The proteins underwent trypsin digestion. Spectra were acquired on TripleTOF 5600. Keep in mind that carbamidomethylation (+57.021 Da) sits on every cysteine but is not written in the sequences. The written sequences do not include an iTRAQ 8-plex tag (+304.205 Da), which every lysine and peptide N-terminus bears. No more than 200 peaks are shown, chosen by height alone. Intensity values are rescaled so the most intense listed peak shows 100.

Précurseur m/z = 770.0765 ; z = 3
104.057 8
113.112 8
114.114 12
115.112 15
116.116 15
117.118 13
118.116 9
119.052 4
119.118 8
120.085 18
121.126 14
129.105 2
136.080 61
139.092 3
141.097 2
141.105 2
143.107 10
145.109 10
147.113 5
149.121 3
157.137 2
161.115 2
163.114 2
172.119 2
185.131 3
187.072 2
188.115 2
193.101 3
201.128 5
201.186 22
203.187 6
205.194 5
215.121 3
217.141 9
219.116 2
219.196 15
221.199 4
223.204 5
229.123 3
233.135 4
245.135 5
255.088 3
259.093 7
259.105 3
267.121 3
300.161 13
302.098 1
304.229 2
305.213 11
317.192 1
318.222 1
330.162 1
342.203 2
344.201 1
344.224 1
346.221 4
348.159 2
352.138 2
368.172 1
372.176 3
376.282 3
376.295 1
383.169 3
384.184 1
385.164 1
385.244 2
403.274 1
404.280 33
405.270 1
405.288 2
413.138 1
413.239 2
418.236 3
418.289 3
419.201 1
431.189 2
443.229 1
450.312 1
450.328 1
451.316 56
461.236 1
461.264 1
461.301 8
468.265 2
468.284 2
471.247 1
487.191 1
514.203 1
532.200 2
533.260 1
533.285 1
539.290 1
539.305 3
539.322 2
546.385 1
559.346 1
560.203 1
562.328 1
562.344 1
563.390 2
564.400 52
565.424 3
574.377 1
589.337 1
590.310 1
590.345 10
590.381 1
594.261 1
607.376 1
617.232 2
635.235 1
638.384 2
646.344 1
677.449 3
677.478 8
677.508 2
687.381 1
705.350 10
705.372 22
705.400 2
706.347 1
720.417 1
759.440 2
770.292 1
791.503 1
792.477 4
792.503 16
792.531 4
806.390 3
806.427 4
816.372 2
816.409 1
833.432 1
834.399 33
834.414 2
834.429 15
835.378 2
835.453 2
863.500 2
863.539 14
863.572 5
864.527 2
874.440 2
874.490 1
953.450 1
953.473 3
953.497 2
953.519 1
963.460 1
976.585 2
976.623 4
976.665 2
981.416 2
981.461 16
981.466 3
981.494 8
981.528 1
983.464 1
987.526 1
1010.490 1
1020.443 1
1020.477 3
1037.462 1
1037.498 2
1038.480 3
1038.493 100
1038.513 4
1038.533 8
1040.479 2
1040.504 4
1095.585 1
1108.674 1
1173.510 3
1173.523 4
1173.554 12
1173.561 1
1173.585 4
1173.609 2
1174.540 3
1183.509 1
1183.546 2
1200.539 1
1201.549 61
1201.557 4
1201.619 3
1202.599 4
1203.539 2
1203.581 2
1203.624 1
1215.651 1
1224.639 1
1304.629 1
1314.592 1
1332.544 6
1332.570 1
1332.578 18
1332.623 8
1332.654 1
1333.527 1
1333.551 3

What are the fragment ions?
* 113.112 = tag reporter
* 114.114 = tag reporter
* 115.112 = tag reporter
* 116.116 = tag reporter
* 117.118 = tag reporter
* 118.116 = tag reporter
* 119.118 = tag reporter
* 302.098 = internal GED
* 305.213 = intact tag
* 342.203 = internal DIL
* 376.282 = a1
* 404.280 = b1
* 413.239 = internal LADI
* 451.316 = y1
* 461.301 = b2
* 562.344 = a3
* 564.400 = y2
* 590.345 = b3
* 677.478 = y3
* 705.372 = b4
* 792.503 = y4
* 816.409 = b5-H2O
* 834.429 = b5
* 863.539 = y5
* 963.460 = b6-H2O
* 976.623 = y6
* 981.494 = b6
* 1020.477 = b7-H2O
* 1038.513 = b7
* 1173.561 = a8
* 1183.546 = b8-H2O
* 1201.557 = b8
* 1314.592 = b9-H2O
* 1332.623 = b9

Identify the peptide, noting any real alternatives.
VGEDEFGYMLADILK
Est. probability: 99%
Alternative assignments: none in contention
Probably mixed in: YAVQTDIEVLDLLDTAAR [z=3] - y3 317.192, y4 418.236, b3 638.384, y11 1215.651, b8 1224.639